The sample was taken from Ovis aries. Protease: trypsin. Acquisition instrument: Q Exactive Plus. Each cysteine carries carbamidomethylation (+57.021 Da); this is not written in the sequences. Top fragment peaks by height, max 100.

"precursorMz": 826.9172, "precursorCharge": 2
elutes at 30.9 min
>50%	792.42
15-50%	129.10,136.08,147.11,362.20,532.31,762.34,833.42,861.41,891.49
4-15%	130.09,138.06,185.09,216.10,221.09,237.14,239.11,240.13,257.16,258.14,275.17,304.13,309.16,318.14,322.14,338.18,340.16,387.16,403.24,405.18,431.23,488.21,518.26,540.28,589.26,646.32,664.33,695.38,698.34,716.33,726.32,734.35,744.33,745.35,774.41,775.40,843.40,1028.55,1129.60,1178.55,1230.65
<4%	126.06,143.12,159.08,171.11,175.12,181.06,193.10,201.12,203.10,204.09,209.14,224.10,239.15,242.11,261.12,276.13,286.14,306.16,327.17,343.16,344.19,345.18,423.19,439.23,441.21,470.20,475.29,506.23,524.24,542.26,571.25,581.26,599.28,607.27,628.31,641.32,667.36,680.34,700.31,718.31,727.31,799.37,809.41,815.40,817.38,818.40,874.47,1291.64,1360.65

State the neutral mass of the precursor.
It comes to 1651.820 Da, via (m/z − 1.00728) × 2.

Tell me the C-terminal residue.
K = lysine.

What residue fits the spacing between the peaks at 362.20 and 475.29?
The interval measures 113.09 and matches leucine or isoleucine (L/I), residue mass 113.08.

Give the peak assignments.
y1 +K 147.11, y2 +Q 275.17, y3 +S 362.20, y4 +I 475.29, y5 +G 532.31, y6 +Y 695.38, y7 +P 792.42, y8 +V 891.49, y9 +H 1028.55, y10 +T 1129.60, y11 +T 1230.65, b2 +YG 221.09, b3 +T 322.14, b7 762.34, b8 +V 861.41, b11 +PYG 1178.55, b12 +I 1291.64, b12(2+) 646.32, y1-H2O 129.10, y1-NH3 130.09, y2-H2O 257.16, y2-NH3 258.14, y3-H2O 344.19, y3-NH3 345.18, y7-H2O 774.41, y7-NH3 775.40, y8-NH3 874.47, b3-H2O 304.13, b4-H2O 405.18, b5-H2O 506.23, b6-H2O 607.27, b7-H2O 744.33, b8-H2O 843.40, b13-H2O 1360.65, b14-NH3(2+) 745.35, a2 193.10, a7 734.35, a8 833.42, precursor-NH3(2+) 818.40, internal-GI-CO 143.12, internal-GT 159.08, internal-GI 171.11, internal-TT-H2O 185.09, internal-IS 201.12, internal-TT 203.10, internal-HV-CO 209.14, internal-SQ 216.10, internal-HV 237.14, internal-TH 239.11, internal-PY 261.12, internal-PYG 318.14, internal-THV 338.18, internal-TTH 340.16, internal-PYGI 431.23, internal-TTHV 439.23, internal-TTTH 441.21, internal-PYGIS 518.26, imm. Y 136.08

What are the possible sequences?
YGTTTTHVPYGISQK (99%)

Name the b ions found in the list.
b2, b3, b7, b8, b11 and b12.

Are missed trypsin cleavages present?
There are none.

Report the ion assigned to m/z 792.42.
The peak at m/z 792.42 is assigned to y7, which represents the last 7 residues (PYGISQK), charge 1+.

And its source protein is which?
5'-nucleotidase, cytosolic IB (NT5C1B, A0AC11BYX9), residues 603 to 617; the same sequence is also encoded elsewhere (other genes: 1).